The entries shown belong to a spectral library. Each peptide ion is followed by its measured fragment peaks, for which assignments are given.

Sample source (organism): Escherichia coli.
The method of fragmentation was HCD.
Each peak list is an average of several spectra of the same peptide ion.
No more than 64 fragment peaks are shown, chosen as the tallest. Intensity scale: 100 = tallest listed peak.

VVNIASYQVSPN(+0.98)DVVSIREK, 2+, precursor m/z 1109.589
```text
	171.150; 9 "a(2)"
	199.145; 15 "b(2)"
	200.140; 18
	214.120; 9 "int(VN)"
	229.156; 16
	244.130; 11
	299.173; 13 "int(NIA)"
	308.198; 13
	313.188; 73 "b(3)"
	327.205; 12 "int(VNI)"
	398.236; 10 "int(VNIA)"
	398.282; 15 "a(4)"
	426.275; 23 "b(4)"
	432.258; 14 "y(3)"
	474.211; 16
	497.311; 15 "b(5)"
	566.335; 8 "b(6)-H2O"
	567.324; 6 "b(6)-NH3"
	584.344; 10 "b(6)"
	632.375; 22 "y(5)"
	638.353; 27
	656.353; 11
	684.348; 45
	729.396; 12 "b(7)-H2O"
	731.441; 11 "y(6)"
	747.410; 11 "b(7)"
	830.514; 27 "y(7)"
	852.484; 100
	858.443; 9 "b(8)-NH3"
	861.448; 10 "y(15)²⁺"
	865.479; 25
	875.468; 17 "b(8)"
	945.540; 42 "y(8)"
	974.538; 12 "b(9)"
	1010.529; 14 "y(18)²⁺"
	1015.520; 10
	1043.549; 9 "b(10)-H2O"
	1045.557; 10
	1060.567; 30 "y(9)"
	1079.614; 29
	1081.615; 8
	1100.588; 11 "parent-H2O²⁺"
	1101.589; 21
	1139.609; 10 "y(10)-H2O"
	1156.637; 22
	1157.626; 76 "y(10)"
	1226.645; 11 "y(11)-H2O"
	1243.671; 31
	1244.661; 73 "y(11)"
	1342.737; 16
	1343.728; 47 "y(12)"
	1453.778; 9 "y(13)-H2O"
	1454.765; 16 "y(13)-NH3"
	1470.795; 11
	1471.787; 30 "y(13)"
	1634.850; 25 "y(14)"
	1721.886; 47 "y(15)"
	1792.928; 37 "y(16)"
```
Estimated probability: 0.99

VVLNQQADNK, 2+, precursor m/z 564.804
```text
	120.081; 15
	129.102; 21 "y(1)-H2O"
	130.087; 10 "y(1)-NH3"
	147.113; 14 "y(1)"
	158.093; 15
	171.150; 68 "a(2)"
	175.119; 100
	199.144; 44 "b(2)"
	226.120; 12
	228.135; 8
	233.165; 34
	241.129; 7
	244.130; 5 "y(2)-NH3"
	261.158; 33 "y(2)"
	269.125; 22
	287.135; 33
	302.699; 9
	376.184; 11 "y(3)"
	447.174; 11
	447.230; 8
	479.679; 5
	500.284; 77
	547.289; 20
	686.315; 6 "y(6)-NH3"
	817.383; 20 "y(7)"
	930.464; 22 "y(8)"
```
Estimated probability: 0.99

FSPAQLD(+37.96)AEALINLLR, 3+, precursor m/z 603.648
```text
	101.071; 8 "Q immonium"
	102.055; 8 "E immonium"
	110.071; 11
	112.087; 5 "R-NH3 immonium"
	120.081; 100 "F immonium"
	129.102; 12
	136.076; 6
	141.102; 12 "int(PA-CO)"
	147.113; 7
	157.134; 4
	158.093; 10 "y(1)-NH3"
	159.092; 7
	162.091; 13
	169.098; 8 "int(PA)"
	175.119; 58 "y(1)"
	183.150; 5
	199.181; 9
	200.140; 7
	207.113; 31 "a(2)"
	235.109; 6 "b(2)"
	271.177; 9 "y(2)-NH3"
	288.203; 10 "y(2)"
	297.155; 9 "int(PAQ)"
	348.165; 7
	363.168; 20
	382.149; 9
	384.157; 6
	399.160; 49
	401.286; 12 "y(3)"
	420.683; 6
	425.745; 4
	485.201; 13
	490.198; 6
	490.714; 21
	498.303; 20 "y(4)-NH3"
	499.200; 39
	515.330; 46 "y(4)"
	520.718; 9
	525.789; 17
	534.719; 10
	547.259; 31
	566.276; 8
	574.785; 6 "y(10)-NH3²⁺"
	577.261; 7
	581.793; 4
	583.300; 4 "y(10)²⁺"
	587.774; 5
	628.414; 39 "y(5)"
	703.872; 5 "y(12)²⁺"
	709.376; 7
	730.886; 6 "y(13)-NH3²⁺"
	739.385; 11 "y(13)²⁺"
	739.886; 12 "y(13)²⁺ isotope"
	741.498; 14 "y(6)"
	778.912; 5 "y(14)-H2O²⁺"
	779.410; 8 "y(14)-NH3²⁺"
	787.920; 11 "y(14)²⁺"
	810.350; 6
	812.534; 18 "y(7)"
	838.346; 7
	941.583; 6 "y(8)"
	967.389; 5
	1012.622; 7 "y(9)"
	1038.419; 5
```
Estimated probability: 0.99